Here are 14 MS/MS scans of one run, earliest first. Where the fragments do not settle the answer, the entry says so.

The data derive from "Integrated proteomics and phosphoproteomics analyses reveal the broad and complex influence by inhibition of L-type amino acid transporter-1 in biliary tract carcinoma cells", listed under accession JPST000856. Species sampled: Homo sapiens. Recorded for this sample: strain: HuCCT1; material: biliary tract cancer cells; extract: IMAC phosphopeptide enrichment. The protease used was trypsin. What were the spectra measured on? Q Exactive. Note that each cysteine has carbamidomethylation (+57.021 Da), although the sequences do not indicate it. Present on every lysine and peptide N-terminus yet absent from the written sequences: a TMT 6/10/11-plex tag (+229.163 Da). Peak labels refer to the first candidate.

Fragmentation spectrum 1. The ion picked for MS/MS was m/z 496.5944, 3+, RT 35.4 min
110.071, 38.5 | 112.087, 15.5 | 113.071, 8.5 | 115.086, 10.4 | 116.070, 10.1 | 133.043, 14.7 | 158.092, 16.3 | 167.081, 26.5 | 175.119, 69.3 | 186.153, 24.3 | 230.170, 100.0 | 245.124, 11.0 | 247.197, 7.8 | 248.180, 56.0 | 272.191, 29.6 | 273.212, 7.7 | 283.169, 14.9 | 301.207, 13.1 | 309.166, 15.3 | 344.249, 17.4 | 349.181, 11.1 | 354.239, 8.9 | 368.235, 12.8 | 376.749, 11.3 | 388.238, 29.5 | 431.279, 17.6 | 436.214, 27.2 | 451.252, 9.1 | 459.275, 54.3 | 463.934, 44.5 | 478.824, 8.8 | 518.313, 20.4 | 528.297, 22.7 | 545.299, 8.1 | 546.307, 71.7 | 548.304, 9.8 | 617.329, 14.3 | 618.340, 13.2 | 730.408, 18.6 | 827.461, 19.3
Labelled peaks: y1 +R = 175.119, y4++ +PHR = 283.169, b1 +A = 301.207, b2 +S = 388.238, b3 +A = 459.275, b4 +S = 546.307, y1-NH3 = 158.092, y3-NH3 = 451.252, y4-NH3 = 548.304, y10-H3PO4++ = 545.299, b4-H2O = 528.297, a1 = 273.212, a3 = 431.279, a4 = 518.313, precursor-H3PO4+++ = 463.934, immonium H = 110.071, immonium R-NH3 = 112.087, intact tag = 230.170
Proposed sequence: ASASPLS(+79.97)PHRR
Reliability: high, 95%
Cleavages seen: 6 of 10; Neutral mass: 1486.761 Da

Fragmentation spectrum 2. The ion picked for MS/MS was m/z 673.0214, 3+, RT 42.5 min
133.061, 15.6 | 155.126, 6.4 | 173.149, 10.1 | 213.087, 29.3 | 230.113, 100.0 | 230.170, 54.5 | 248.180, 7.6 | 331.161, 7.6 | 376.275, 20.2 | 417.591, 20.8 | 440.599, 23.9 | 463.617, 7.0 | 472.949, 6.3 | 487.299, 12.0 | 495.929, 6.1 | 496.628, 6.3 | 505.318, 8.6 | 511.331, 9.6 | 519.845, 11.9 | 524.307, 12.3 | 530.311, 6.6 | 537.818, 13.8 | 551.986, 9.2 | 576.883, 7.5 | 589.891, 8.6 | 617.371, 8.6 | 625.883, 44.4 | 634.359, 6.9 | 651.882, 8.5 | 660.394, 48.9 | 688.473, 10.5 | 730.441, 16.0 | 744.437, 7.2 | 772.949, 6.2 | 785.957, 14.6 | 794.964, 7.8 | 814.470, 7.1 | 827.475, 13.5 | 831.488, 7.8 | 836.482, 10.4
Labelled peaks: y1 +N = 133.061, y2 +P = 230.113, y3 +T = 331.161, b2 +TK = 688.473, b5++ +PPR = 519.845, b7++ +PD = 625.883, y2-NH3 = 213.087, b5-NH3++ = 511.331, b7-NH3++ = 617.371, b8-H3PO4++ = 660.394, b10-H3PO4++ = 744.437, b11-H3PO4++ = 794.964, intact tag = 230.170
Proposed sequence: TKPPRPDS(+79.97)PATTPN
Reliability: moderate, 75%
Neutral mass: 2016.042 Da

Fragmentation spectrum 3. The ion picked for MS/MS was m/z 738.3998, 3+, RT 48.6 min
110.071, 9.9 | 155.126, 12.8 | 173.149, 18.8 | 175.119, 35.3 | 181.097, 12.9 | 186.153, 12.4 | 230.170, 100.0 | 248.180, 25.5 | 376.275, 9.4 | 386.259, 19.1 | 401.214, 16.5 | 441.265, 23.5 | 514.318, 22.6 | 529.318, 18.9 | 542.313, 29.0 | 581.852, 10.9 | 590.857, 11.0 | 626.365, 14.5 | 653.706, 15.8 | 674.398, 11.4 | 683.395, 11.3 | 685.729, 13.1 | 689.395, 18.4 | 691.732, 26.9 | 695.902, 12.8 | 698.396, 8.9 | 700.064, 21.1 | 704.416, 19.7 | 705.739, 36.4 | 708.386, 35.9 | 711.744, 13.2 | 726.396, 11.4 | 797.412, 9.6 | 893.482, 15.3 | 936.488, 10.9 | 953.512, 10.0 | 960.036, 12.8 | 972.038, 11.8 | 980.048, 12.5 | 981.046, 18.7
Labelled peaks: y1 +R = 175.119, y3 +PE = 401.214, y8 = 953.512, y10++ +PK = 704.416, b2 +PN = 441.265, b3 +T = 542.313, y8-NH3 = 936.488, y10-NH3++ = 695.902, b5-H3PO4 = 708.386, b7-H3PO4++ = 581.852, a3 = 514.318, precursor-H3PO4+++ = 705.739, intact tag = 230.170
Proposed sequence: PNTPS(+79.97)PKPLEGRPER
Reliability: high, 90%
Cleavages seen: 6 of 14; Neutral mass: 2212.178 Da

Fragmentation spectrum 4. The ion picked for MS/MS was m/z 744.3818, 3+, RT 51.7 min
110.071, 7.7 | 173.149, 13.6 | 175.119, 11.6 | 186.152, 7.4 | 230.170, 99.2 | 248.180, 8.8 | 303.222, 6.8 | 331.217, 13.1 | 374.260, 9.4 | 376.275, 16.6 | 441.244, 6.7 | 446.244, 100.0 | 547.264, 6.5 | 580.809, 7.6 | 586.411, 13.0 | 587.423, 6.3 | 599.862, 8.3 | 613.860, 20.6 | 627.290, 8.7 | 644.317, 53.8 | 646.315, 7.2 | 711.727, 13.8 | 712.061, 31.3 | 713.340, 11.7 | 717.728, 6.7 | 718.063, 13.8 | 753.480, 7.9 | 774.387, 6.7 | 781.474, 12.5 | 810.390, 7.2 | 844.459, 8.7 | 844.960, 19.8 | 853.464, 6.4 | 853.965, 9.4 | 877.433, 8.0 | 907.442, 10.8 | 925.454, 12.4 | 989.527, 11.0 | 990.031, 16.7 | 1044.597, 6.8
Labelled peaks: y1 +R = 175.119, y5 = 547.264, y6 +P = 644.317, b1 +T = 331.217, y6-NH3 = 627.290, y7-H3PO4 = 713.340, y8-H3PO4 = 810.390, y9-H3PO4 = 907.442, y14-H3PO4++ = 844.459, a1 = 303.222, int PPTQK = 781.474, intact tag = 230.170, y14-H3PO4++ M+1 = 844.960
Proposed sequence: TNPPTQKPPS(+79.97)PPMSGR at M+1
Reliability: moderate, 65%
Not ruled out: TNPPT(+79.97)QKPPSPPMSGR at M+1 - very low, 20%
Neutral mass: 2230.124 Da (M+1 peak)

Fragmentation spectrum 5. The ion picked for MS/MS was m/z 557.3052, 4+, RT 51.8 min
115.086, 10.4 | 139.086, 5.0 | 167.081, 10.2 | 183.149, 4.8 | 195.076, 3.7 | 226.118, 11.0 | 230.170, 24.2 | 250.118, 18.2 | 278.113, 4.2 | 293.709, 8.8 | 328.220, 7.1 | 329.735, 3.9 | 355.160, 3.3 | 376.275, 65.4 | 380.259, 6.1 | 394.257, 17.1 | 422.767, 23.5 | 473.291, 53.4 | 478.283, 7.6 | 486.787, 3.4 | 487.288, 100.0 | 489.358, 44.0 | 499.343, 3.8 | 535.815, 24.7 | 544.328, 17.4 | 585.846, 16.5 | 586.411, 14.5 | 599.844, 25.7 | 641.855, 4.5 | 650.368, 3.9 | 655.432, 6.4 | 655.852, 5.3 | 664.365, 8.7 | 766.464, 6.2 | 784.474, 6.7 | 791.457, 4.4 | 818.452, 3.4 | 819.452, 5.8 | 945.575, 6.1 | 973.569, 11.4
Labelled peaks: none made
Proposed sequence: unknown
Neutral mass: 2225.192 Da

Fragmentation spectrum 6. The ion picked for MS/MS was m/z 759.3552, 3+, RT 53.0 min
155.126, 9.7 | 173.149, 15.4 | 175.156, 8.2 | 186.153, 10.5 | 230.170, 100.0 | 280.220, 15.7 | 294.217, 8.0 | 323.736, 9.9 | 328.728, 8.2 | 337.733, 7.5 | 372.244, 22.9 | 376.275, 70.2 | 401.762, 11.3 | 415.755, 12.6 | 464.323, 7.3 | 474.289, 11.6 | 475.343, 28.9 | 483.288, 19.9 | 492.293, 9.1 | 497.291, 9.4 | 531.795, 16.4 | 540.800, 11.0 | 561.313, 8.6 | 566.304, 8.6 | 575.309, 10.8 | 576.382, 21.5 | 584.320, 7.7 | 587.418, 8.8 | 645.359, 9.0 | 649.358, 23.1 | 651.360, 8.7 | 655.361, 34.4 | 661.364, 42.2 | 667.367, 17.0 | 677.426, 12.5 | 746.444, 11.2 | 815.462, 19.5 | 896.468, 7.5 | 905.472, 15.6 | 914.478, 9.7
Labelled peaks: y1 +K = 376.275, y2 +V = 475.343, b1++ +K = 294.217, b2++ +S = 337.733, b2-H2O++ = 328.728, b3-H3PO4++ = 372.244, b4-H3PO4++ = 415.755, b5-H3PO4++ = 497.291, b7-H3PO4++ = 584.320, intact tag = 230.170
Proposed sequence: KSS(+79.97)SYSSS(+79.97)S(+79.97)TTVK
Reliability: very low, 25%
Not ruled out: KS(+79.97)SSYSSS(+79.97)S(+79.97)TTVK - very low, 20%; KSS(+79.97)SYSS(+79.97)SS(+79.97)TTVK - very low, 5%; KS(+79.97)SSYSS(+79.97)SS(+79.97)TTVK - very low, 5%
Neutral mass: 2275.044 Da

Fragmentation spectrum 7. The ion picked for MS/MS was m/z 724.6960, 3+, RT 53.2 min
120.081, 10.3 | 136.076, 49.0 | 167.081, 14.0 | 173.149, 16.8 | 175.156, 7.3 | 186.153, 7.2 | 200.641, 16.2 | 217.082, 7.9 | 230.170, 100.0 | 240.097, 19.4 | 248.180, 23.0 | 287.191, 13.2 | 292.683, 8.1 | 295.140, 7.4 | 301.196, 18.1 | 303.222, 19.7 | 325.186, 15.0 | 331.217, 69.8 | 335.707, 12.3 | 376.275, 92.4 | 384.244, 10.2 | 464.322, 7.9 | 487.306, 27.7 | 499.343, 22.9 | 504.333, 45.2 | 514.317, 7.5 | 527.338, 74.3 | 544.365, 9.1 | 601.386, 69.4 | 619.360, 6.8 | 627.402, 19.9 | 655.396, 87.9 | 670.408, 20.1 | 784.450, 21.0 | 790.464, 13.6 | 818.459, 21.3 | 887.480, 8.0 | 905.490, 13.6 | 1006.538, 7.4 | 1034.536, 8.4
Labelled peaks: y1 +K = 376.275, y2 +Q = 504.333, y3 +P = 601.386, y3++ = 301.196, b1 +T = 331.217, b3 +PV = 527.338, b4 +Q = 655.396, b5 +Y = 818.459, b6 +S = 905.490, y2-NH3 = 487.306, y3-NH3++ = 292.683, y4-H3PO4 = 670.408, y4-H3PO4++ = 335.707, y5-H3PO4 = 784.450, b6-H2O = 887.480, a1 = 303.222, a3 = 499.343, a4 = 627.402, a5 = 790.464, int PVQ = 325.186, immonium Y = 136.076, intact tag = 230.170
Proposed sequence: TPVQYSQQQNS(+79.97)PQK at M+1
Reliability: high, 95%
Cleavages seen: 8 of 13; Neutral mass: 2171.066 Da (M+1 peak)

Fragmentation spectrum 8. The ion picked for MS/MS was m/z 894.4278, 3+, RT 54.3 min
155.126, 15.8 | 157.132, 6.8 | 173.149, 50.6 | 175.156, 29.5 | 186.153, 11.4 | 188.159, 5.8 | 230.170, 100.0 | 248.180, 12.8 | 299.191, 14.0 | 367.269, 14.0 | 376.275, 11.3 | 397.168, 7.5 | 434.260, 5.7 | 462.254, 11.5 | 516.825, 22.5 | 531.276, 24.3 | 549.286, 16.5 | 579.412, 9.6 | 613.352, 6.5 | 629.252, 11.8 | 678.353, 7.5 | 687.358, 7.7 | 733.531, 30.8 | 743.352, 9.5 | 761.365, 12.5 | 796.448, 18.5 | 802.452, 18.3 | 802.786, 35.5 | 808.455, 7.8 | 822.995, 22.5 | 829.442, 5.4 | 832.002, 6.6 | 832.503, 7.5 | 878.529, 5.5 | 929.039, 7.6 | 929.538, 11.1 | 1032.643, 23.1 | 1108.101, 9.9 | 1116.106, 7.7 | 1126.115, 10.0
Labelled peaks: y1 +K = 376.275, y2 +K = 733.531, y2++ = 367.269, y5 +PSD = 1032.643, y5++ = 516.825, b1 +S(+79.97) = 397.168, y9-H3PO4++ = 822.995, y11-H3PO4++ = 929.039, b2-H3PO4 = 462.254, b3-H3PO4 = 629.252, intact tag = 230.170, y11-H3PO4++ M+1 = 929.538
Proposed sequence: S(+79.97)YS(+79.97)PDGKES(+79.97)PSDKK
Reliability: moderate, 75%
Neutral mass: 2680.262 Da

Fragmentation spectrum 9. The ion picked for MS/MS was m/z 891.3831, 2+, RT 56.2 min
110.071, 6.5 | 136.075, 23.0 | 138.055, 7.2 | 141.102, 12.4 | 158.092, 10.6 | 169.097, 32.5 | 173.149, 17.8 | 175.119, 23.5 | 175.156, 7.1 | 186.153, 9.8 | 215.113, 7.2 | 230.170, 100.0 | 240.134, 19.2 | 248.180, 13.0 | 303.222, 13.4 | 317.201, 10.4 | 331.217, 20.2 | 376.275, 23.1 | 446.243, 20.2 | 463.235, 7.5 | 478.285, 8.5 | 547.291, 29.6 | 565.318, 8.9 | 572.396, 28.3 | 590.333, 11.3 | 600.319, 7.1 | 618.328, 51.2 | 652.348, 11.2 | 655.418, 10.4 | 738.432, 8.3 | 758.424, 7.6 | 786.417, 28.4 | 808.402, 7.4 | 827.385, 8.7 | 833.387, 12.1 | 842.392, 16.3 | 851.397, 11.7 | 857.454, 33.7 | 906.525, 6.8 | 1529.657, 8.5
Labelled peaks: y1 +R = 175.119, b1 +T = 331.217, b2 +F = 478.285, b3 +S = 565.318, b4 +S = 652.348, y1-NH3 = 158.092, y2-NH3 = 215.113, b6-H3PO4 = 808.402, a1 = 303.222, precursor-H3PO4++ = 842.392, immonium Y = 136.075, intact tag = 230.170
Proposed sequence: TFSSS(+79.97)SYSSSGYGR
Reliability: very low, 25%
Not ruled out: TFSSSS(+79.97)YSSSGYGR - very low, 20%; TFSSSSYS(+79.97)SSGYGR - very low, 10%; TFSSSSY(+79.97)SSSGYGR - very low, 10%
Neutral mass: 1780.752 Da

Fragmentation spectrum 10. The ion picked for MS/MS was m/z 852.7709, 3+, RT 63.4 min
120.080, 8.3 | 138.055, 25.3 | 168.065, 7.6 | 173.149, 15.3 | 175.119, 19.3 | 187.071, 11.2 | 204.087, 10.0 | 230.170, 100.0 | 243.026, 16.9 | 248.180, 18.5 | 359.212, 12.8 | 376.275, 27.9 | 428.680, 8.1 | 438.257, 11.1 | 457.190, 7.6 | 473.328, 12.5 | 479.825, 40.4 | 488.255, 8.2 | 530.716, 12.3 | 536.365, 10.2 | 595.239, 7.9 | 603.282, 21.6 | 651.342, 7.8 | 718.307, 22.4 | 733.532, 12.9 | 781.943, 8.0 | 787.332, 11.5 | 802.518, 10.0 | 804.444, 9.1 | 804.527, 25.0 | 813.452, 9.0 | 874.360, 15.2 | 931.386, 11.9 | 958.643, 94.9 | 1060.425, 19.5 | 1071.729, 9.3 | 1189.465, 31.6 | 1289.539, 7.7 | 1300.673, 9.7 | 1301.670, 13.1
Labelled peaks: y1 +K = 376.275, y2 +K = 733.532, y4 +PQ = 958.643, y4++ = 479.825, y5 +I = 1071.729, y5++ = 536.365, b1 +E = 359.212, b2 +E = 488.255, b3 +D = 603.282, b4 +D = 718.307, b5-H3PO4 = 787.332, b6-H3PO4 = 874.360, b7-H3PO4 = 931.386, b8-H3PO4 = 1060.425, b9-H3PO4 = 1189.465, int GE = 187.071, intact tag = 230.170
Proposed sequence: EEDDS(+79.97)SGEEVVIPQKK
Reliability: low, 60%
Not ruled out: EEDDSS(+79.97)GEEVVIPQKK - very low, 35%
Neutral mass: 2555.291 Da

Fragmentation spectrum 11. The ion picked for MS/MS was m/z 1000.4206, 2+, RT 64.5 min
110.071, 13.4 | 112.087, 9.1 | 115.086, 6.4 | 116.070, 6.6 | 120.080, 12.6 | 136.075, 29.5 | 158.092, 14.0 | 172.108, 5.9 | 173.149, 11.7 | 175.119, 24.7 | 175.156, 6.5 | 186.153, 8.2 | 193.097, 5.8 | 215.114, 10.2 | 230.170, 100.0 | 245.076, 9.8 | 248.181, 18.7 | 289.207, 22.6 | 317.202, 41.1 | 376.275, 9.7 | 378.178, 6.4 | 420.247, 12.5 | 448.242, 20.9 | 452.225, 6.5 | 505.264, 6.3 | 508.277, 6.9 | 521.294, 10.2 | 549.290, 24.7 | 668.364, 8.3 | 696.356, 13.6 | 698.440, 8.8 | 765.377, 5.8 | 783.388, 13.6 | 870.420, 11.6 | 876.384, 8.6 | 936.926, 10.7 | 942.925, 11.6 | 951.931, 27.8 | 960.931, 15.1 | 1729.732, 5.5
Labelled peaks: y1 +R = 175.119, y4 +GYG = 452.225, y8 = 876.384, b1 +S = 317.202, b2 +M = 448.242, b3 +T = 549.290, b4 +F = 696.356, b5 +S = 783.388, b6 +S = 870.420, y1-NH3 = 158.092, y2-NH3 = 215.114, y3-NH3 = 378.178, b5-H2O = 765.377, a1 = 289.207, a2 = 420.247, a3 = 521.294, a4 = 668.364, immonium R-NH3 = 112.087, immonium F = 120.080, immonium Y = 136.075, intact tag = 230.170
Proposed sequence: SMTFSSS(+79.97)SYSSSGYGR
Reliability: low, 55%
Not ruled out: SMTFSSSS(+79.97)YSSSGYGR - low, 40%
Neutral mass: 1998.827 Da

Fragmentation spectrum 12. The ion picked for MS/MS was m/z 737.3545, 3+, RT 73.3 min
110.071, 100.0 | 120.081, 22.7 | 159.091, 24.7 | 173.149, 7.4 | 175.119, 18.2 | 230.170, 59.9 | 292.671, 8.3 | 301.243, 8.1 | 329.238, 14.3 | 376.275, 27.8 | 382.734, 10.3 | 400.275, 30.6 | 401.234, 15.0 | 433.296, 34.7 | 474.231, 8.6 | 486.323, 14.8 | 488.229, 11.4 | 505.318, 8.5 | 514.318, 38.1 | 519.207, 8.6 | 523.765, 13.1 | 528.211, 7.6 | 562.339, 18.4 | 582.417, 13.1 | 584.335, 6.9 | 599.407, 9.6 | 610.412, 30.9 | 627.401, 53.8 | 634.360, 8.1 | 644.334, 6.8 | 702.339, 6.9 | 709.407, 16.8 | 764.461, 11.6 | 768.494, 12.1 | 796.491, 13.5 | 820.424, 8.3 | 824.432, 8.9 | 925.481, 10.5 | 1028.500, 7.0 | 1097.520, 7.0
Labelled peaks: y1 +K = 376.275, y2 +G = 433.296, y3 +E = 562.339, y4 +F = 709.407, y5 +D = 824.432, y6 +T = 925.481, b3-H3PO4 = 584.335, b3-H3PO4++ = 292.671, b7-H3PO4++ = 488.229, b7-H2O++ = 528.211, b11-H3PO4++ = 702.339, immonium F = 120.081, intact tag = 230.170
Proposed sequence: RES(+79.97)CGSSVLTDFEGK
Reliability: high, 90%
Cleavages seen: 6 of 14; Neutral mass: 2209.042 Da

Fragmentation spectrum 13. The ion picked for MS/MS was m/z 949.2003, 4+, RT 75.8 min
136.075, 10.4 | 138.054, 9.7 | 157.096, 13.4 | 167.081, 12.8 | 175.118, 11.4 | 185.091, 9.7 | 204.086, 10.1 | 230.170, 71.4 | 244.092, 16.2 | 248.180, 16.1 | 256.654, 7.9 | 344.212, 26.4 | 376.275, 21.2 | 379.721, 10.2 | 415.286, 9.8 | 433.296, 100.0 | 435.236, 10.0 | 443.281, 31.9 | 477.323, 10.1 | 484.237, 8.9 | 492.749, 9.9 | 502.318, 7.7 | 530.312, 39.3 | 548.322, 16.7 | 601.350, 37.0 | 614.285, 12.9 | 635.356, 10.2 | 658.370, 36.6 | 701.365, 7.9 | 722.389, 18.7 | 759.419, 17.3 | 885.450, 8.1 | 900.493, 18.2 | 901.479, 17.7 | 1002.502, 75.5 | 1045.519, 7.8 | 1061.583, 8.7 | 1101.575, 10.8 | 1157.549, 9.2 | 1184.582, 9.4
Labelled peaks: y1 +K = 376.275, y2 +G = 433.296, y3 +N(+0.98) = 548.322, y4 +S = 635.356, y5 +S = 722.389, y6 +Y = 885.450, y9 +PMA = 1184.582, b1 +N = 344.212, b2 +V = 443.281, b3 +S = 530.312, b4 +A = 601.350, b5 +G = 658.370, b6 +T = 759.419, b8 +QD = 1002.502, b9 +V = 1101.575, y19-H2O++ = 1157.549, a2 = 415.286, a3 = 502.318, int PS-CO = 157.096, int PS-H2O = 167.081, int PS = 185.091, int QD = 244.092, immonium Y = 136.075, intact tag = 230.170
Proposed sequence: NVSAGTQDVPS(+79.97)PPSDYVERVDSPMAYSSN(+0.98)GK
Reliability: high, 90%
Cleavages seen: 15 of 30; Neutral mass: 3792.772 Da

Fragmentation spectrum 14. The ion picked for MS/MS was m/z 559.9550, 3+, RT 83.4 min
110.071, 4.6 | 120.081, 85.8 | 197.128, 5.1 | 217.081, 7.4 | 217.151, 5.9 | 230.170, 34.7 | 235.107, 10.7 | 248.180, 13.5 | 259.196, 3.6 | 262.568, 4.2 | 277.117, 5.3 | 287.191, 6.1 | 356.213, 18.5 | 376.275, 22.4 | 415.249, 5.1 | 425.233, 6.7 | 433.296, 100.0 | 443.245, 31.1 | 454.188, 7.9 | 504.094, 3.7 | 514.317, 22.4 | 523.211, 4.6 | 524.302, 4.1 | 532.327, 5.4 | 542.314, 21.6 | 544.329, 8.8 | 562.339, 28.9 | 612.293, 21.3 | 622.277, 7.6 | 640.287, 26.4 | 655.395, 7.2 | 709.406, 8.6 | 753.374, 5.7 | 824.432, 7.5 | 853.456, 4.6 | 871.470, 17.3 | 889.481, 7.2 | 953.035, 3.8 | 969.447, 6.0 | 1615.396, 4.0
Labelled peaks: y1 +K = 376.275, y2 +G = 433.296, y2++ = 217.151, y3 +E = 562.339, y4 +F = 709.406, y5 +D = 824.432, b1 +G = 287.191, b2 +S(+79.97) = 454.188, b4 +SV = 640.287, b5 +L = 753.374, b7 +TD = 969.447, y3-H2O = 544.329, b2-H3PO4 = 356.213, b3-H3PO4 = 443.245, b3-H2O = 523.211, b4-H3PO4 = 542.314, b4-H2O = 622.277, b5-H3PO4 = 655.395, b7-H3PO4 = 871.470, a1 = 259.196, a4 = 612.293, int TD = 217.081, int FE = 277.117, immonium F = 120.081, intact tag = 230.170
Proposed sequence: GS(+79.97)SVLTDFEGK
Reliability: very high, 99%
Cleavages seen: 9 of 10; Neutral mass: 1676.843 Da